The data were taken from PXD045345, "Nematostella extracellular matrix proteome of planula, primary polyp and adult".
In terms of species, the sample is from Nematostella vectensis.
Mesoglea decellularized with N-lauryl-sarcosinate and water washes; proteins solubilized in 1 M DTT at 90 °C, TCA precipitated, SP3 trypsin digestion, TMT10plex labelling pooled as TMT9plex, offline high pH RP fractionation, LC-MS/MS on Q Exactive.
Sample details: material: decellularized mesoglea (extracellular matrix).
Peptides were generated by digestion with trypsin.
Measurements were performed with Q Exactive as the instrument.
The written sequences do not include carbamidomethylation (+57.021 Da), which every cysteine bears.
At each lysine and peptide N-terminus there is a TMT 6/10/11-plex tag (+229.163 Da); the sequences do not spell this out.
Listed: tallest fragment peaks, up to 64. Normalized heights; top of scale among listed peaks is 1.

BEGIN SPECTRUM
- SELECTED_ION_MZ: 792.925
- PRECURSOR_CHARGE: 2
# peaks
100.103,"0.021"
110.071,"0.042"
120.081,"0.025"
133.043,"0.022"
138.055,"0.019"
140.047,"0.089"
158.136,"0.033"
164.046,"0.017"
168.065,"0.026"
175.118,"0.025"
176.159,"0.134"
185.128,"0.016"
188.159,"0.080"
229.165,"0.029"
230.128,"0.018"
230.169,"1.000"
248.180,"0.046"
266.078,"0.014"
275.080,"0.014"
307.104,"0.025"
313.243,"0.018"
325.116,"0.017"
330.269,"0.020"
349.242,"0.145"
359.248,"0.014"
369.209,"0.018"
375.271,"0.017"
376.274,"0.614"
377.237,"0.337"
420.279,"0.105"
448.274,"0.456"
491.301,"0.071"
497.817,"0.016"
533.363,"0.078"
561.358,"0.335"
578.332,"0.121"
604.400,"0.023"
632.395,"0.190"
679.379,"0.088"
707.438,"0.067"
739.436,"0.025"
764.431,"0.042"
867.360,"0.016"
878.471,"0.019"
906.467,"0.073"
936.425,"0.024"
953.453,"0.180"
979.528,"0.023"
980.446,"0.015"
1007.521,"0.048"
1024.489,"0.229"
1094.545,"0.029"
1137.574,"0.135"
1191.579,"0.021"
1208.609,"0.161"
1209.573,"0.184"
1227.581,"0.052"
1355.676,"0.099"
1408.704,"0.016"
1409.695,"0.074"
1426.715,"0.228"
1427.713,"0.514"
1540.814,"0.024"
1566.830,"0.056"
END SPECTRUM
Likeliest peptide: FALACNTSDK, 0.99
Modifications: only the fixed ones | Chemical formula: C63[13C]8H115N15[15N]2O21S | Calculated monoisotopic mass: 1583.8383 Da | Cleavages seen: 8 of 9 | Protein: Replication factor C subunit 2 (NEMVEDRAFT_v1g209082, A7SA25) | Position in protein: 184-193 | Species: Nematostella vectensis
Peak identities: 376.27 y1, 491.30 y2, 578.33 y3, 679.38 y4, 953.45 y6, 1024.49 y7, 1137.57 y8, 1208.61 y9, 377.24 b1, 448.27 b2, 561.36 b3, 632.40 b4, 906.47 b6, 1007.52 b7, 1094.55 b8, 1209.57 b9, 359.25 y1-NH3, 936.43 y6-NH3, 349.24 a1, 420.28 a2, 533.36 a3, 604.40 a4, 878.47 a6, 185.13 int(AL), 275.08 int(CN), 120.08 imm(F), 133.04 imm(C(cam)), 230.17 intact tag